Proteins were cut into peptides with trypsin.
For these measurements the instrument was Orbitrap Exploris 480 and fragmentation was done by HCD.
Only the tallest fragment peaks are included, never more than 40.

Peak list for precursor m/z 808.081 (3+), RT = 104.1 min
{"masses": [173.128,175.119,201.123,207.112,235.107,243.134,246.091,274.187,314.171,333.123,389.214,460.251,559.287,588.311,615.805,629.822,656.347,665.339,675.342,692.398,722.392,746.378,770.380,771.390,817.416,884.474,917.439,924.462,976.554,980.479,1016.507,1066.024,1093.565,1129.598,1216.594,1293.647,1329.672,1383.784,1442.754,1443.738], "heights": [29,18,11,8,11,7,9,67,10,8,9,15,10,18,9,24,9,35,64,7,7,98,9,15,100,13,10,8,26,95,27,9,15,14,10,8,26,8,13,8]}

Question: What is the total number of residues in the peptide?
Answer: The peptide is 22 residues long.

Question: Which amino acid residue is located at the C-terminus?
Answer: R, that is, arginine.

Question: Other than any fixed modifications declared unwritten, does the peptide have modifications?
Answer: No, there is none to report.

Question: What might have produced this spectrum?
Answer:
- MNSLIDKDVIEALYAASQADVR, confident, 99%

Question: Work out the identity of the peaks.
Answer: y8 817.416, y7 746.378, y9 980.479, y2 274.187, y6 675.342, b12++ 665.339, int(SL-CO) 173.128, b9 1016.507, b12 1329.672, b11++ 629.822, y1 175.119, y5 588.311, y10 1093.565, y4 460.251, b10 1129.598, b13 1442.754, int(SL) 201.123, int(YA) 235.107, int(IEA) 314.171, b8 917.439, b5 559.287, b2 246.091, b20-H2O++ 1066.024, y3 389.214, b3 333.123, y12 1293.647, int(YA-CO) 207.112, int(IE) 243.134